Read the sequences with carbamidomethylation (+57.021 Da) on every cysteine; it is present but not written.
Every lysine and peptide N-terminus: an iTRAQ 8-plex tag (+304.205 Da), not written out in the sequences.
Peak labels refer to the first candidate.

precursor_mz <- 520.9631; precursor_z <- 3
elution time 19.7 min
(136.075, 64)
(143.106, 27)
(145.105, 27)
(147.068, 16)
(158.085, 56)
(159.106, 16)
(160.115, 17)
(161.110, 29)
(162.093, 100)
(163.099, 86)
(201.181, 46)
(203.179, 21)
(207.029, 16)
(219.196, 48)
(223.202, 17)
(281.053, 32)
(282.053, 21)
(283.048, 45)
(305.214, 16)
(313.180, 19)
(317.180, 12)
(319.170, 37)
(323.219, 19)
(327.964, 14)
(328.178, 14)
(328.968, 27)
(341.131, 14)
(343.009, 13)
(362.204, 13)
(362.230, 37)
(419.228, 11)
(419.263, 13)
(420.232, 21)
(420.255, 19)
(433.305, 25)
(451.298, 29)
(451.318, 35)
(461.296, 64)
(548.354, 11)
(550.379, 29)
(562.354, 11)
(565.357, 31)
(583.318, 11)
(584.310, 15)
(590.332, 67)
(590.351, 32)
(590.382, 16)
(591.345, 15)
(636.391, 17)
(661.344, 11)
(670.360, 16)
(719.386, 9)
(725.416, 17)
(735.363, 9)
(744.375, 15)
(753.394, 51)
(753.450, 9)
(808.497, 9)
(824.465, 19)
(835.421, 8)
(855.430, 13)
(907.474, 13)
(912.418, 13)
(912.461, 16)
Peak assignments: y1 +K (451.318), y2 +N (565.357), y3 +A (636.391), y5 +AT (808.497), b1 +G (362.230), b2 +V (461.296), b3 +E (590.351), b4 +Y (753.394), b6-18 (907.474), a2 (433.305), a3 (562.354), immonium Y (136.075)
Candidate: GVEYATANK 99%
Modified residues: only the fixed ones
Calculated mass: 1559.8769 Da
Bond coverage: 7 of 8
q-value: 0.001
Source protein: Thrombospondin 1 (THBS1, A0ABI7YQD1)
Location: 633-641
Organism: Felis catus
Neutral mass: 1559.867 Da
Residues the ladder does not order: A5-T6

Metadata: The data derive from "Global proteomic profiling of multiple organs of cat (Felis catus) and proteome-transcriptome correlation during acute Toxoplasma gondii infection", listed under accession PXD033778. Taxonomy: Felis catus. Digestion enzyme: trypsin. For these measurements the instrument was TripleTOF 5600.